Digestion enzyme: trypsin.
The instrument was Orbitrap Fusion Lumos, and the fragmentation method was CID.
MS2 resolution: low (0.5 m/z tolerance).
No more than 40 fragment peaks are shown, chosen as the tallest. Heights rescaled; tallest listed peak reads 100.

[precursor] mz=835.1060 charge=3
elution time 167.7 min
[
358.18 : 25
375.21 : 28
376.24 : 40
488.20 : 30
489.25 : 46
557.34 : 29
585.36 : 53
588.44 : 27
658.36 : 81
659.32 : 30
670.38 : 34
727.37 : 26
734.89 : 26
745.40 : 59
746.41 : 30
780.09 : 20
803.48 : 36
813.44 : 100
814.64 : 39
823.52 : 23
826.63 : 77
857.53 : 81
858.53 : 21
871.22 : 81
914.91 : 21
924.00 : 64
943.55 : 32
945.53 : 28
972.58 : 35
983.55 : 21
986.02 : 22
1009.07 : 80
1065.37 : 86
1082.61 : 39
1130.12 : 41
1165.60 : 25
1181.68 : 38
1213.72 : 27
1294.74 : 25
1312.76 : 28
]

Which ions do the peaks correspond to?
y3 375.21, y4 488.20, y6 658.36, y7 745.40, y8 858.53, y9 945.53, b1 358.18, b3 585.36, b5 727.37, b6 826.63, b12^2+ 780.09, b13^2+ 823.52, b18^2+ 1065.37, b20^2+ 1165.60, b14-H2O^2+ 871.22, a3 557.34, b15-H2O^2+ or b15-NH3^2+ 914.91, y6 13C 659.32, y7 13C 746.41

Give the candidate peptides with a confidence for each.
(tmt)-QQVAAVDQSEC(cam)LSLSGLLEAR (confident, 99%)

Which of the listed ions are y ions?
y3, y4, y6, y7, y8 and y9.

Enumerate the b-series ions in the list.
b1, b3, b5, b6, b12, b13, b18 and b20.

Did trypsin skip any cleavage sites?
Missed cleavages: none.